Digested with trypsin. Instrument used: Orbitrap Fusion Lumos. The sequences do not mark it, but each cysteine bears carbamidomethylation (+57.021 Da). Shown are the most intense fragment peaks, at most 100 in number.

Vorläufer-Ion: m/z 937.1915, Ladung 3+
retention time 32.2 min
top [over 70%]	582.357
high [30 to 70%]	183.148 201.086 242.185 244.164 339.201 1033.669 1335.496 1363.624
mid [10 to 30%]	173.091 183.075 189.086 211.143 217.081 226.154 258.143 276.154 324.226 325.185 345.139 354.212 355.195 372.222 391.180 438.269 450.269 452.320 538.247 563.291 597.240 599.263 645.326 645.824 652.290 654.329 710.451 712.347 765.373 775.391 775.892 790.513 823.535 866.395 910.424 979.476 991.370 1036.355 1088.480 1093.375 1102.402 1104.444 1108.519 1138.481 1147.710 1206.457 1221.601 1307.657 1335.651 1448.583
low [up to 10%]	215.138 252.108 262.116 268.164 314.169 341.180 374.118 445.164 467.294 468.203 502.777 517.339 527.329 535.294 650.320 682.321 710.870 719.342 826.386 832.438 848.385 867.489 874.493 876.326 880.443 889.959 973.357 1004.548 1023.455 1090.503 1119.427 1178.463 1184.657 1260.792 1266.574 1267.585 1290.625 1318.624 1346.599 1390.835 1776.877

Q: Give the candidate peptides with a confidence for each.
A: EALKPTINHSSEIELNPILKPIQPK
Estimated probability: 99%

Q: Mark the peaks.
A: a2 = 173.091, b2-H2O = 183.075, b2 = 201.086, y2-H2O = 226.154, y2 = 244.164, b3 = 314.169, int PIL = 324.226, int LNP = 325.185, int PIQ = 339.201, y3-H2O = 354.212, y3-NH3 = 355.195, y3 = 372.222, int LNPI = 438.269, int PILK = 452.320, y4-H2O = 467.294, b9^2+ = 502.777, y9^2+ = 517.339, int PTINH = 563.291, y5 = 582.357, b12-H2O^2+ = 645.326, b12-H2O^2+ M+1 = 645.824, int PTINHS = 650.320, b12^2+ = 654.329, y6 = 710.451, b13^2+ = 710.870, b14^2+ = 775.391, b14^2+ M+1 = 775.892, y7 = 823.535, b8 = 867.489, b16-NH3^2+ = 880.443, b9 = 1004.548, y9 = 1033.669, y10 = 1147.710, y21^2+ = 1184.657, y11 = 1260.792, b12-NH3 = 1290.625, b12 = 1307.657
Likely interfering peptide: SEQSCFHCGLEIPKDEEINFDEK (3+, m/z 937.74): b2 = 217.081, y2 = 276.154, b3 = 345.139, y3 = 391.180, y4 = 538.247, y5 = 652.290, y6 = 765.373, b7 = 876.326, y8 = 1023.455, b8 = 1036.355, b9 = 1093.375, y9 = 1138.481, b10 = 1206.457, y10 = 1266.574, b11 = 1335.496, y11 = 1363.624, b12 = 1448.583